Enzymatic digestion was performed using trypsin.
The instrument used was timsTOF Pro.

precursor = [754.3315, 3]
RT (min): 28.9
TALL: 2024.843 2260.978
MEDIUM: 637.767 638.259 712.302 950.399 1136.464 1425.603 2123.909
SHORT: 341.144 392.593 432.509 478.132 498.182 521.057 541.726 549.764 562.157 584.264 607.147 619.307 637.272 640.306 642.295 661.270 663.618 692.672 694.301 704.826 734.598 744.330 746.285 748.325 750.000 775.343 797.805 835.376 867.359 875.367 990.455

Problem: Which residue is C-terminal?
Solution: Arginine (R).

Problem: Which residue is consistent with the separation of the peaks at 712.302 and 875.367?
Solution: Delta = 163.065; match: tyrosine (Y) (residue mass 163.063).

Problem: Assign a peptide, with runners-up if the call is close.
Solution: HVSC(+57.02)VEYIHGEDSEVSEER (prob. 99%)

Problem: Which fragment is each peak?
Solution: {"y5": 619.307, "y7": 835.376, "y8": 950.399, "y10": 1136.464, "y11^2": 637.272, "y13^2": 775.343, "y17": 2024.843, "y18": 2123.909, "b6": 712.302, "b7": 875.367, "b6-H2O": 694.301, "precursor-H2O^3": 748.325, "precursor": 2260.978}